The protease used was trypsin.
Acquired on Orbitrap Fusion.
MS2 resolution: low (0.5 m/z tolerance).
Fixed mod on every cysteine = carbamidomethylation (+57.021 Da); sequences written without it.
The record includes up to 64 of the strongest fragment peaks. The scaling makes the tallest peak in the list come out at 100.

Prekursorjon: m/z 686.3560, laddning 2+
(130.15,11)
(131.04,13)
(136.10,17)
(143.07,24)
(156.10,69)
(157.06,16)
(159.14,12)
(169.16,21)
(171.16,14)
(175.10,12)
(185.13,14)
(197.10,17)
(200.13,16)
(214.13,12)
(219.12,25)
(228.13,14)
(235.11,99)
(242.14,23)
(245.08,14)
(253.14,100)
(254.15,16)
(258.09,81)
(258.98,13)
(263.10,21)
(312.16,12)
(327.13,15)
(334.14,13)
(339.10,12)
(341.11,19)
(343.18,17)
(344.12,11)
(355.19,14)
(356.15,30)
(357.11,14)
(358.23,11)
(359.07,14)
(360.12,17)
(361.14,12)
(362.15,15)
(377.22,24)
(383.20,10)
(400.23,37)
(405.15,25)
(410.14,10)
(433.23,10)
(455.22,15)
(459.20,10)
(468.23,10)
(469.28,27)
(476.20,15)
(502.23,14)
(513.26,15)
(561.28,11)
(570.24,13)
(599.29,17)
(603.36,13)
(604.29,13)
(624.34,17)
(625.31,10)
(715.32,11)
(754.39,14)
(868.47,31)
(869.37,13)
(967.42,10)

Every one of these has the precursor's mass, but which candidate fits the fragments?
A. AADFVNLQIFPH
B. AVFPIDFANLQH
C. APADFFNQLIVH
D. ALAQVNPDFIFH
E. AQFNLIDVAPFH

Best fit: A
b and y ions with a match: 11 for A, 2 for B, 5 for C, 2 for D and 6 for E.

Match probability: 99%
Peak identities: b2+ at 143.07 | y1+ at 156.10 | y2-H2O+ at 235.11 | y2+ at 253.14 | b3+ at 258.09 | a4+ at 377.22 | y3+ at 400.23 | b4+ at 405.15 | a5+ at 476.20 | y4+ at 513.26 | y5-NH3+ at 624.34 | y6+ at 754.39 | y7+ at 868.47 | y7+ iso1 at 869.37 | y8+ at 967.42